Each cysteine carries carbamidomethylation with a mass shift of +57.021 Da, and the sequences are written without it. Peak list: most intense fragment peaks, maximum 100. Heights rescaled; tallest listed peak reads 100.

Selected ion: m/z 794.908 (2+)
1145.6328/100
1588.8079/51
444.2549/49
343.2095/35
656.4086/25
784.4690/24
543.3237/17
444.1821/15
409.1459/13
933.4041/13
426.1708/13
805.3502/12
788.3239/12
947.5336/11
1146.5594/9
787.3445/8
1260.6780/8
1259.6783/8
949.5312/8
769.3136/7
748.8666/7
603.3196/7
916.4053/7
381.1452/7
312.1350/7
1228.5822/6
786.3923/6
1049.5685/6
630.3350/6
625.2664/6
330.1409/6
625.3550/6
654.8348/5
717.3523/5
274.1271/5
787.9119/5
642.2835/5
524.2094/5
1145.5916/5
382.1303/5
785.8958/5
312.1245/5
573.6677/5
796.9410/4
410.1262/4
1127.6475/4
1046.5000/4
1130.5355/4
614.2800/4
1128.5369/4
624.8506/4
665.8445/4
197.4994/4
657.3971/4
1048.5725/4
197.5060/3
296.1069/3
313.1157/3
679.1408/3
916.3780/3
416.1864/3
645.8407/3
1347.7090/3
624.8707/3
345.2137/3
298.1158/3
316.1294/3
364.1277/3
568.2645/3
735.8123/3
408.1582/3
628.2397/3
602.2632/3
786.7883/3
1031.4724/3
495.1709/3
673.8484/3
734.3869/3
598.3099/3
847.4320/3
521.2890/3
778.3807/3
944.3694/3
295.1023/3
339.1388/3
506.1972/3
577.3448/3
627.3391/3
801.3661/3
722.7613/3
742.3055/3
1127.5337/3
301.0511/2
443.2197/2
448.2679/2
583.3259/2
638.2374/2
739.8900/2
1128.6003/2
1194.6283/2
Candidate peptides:
#1 GGQSNPTYQLVTPAR - 99%
Modified residues: none; Monoisotopic mass: 1587.8005 Da; Bonds covered: 10 of 14; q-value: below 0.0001; Protein match: Phosphotransferase family protein (CCNA_00301, A0A0H3C4Z9); Residues: 52-66; Stretches of unproven order: G1-Q3, P13-R15
Identified fragments: 1145.63 -> y10, 1588.81 -> precursor, 444.25 -> y4, 343.21 -> y3, 656.41 -> y6, 784.47 -> y7, 543.32 -> y5, 444.18 -> b5, 933.40 -> b9, 426.17 -> b5-H2O, 805.35 -> b8, 788.32 -> b8-NH3, 947.53 -> y8, 787.34 -> b8-H2O, 1260.68 -> y11 iso1, 1259.68 -> y11, 312.14 -> b4-H2O, 1228.58 -> b12-H2O, 786.39 -> precursor-NH3^2, 630.34 -> y11^2, 625.27 -> b7-NH3, 330.14 -> b4, 642.28 -> b7, 524.21 -> b6-NH3, 785.90 -> precursor-H2O^2, 1046.50 -> b10, 1128.54 -> b11-NH3, 1048.57 -> y9, 313.12 -> b4-NH3, 916.38 -> b9-NH3, 416.19 -> a5, 673.85 -> y12^2, 1127.53 -> b11-H2O, 1128.60 -> y10-NH3

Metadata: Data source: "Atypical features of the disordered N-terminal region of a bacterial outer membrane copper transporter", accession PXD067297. The sample under study is from Caulobacter vibrioides NA1000. The sample: strain: NA1000; medium: PYE. The protease used was trypsin. The mass spectrometer used for acquisition was timsTOF Pro.